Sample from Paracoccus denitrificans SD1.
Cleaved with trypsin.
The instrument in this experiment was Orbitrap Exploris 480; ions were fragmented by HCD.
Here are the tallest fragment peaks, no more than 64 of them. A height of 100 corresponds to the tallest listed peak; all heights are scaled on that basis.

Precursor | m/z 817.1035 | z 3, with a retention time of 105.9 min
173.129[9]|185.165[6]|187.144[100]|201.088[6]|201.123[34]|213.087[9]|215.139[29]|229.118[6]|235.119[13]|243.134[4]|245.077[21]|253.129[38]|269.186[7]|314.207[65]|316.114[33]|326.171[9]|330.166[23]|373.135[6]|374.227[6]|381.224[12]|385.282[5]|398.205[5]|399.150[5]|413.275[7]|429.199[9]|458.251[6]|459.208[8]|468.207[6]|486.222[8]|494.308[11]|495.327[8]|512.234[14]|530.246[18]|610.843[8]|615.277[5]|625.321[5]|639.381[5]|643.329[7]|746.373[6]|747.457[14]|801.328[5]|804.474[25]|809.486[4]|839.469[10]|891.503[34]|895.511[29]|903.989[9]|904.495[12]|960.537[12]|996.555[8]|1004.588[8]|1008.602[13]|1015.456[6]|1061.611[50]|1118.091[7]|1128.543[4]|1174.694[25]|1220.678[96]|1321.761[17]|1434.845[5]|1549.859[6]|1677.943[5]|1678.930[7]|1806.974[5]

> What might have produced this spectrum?
1. TLDEAIEGADLFLGLSGPGVLKPH - 99%

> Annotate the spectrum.
253.129  y2
381.224  y3
494.308  y4
747.457  y7
374.227  y7++
804.474  y8
891.503  y9
1004.588  y10
1061.611  y11
1174.694  y12
1321.761  y13
1434.845  y14
1677.943  y17
839.469  y17++
1806.974  y18
903.989  y18++
960.537  y19++
1118.091  y22++
215.139  b2
330.166  b3
459.208  b4
530.246  b5
643.329  b6
1015.456  b10
1128.543  b11
235.119  y2-H2O
512.234  b5-H2O
625.321  b6-H2O
187.144  a2
173.129  internal LS-CO
201.088  internal EA
201.123  internal LS
229.118  internal LD
243.134  internal IE
245.077  internal DE
316.114  internal DEA
373.135  internal EGAD
429.199  internal LDEA
495.327  internal PGVLK
904.495  y18++ isotope

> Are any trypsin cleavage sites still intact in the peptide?
None present.

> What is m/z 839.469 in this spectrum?
The peak at m/z 839.469 is the ion y17++, which here means the last 17 residues (GADLFLGLSGPGVLKPH), charge 2+.

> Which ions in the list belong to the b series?
b2, b3, b4, b5, b6, b10 and b11.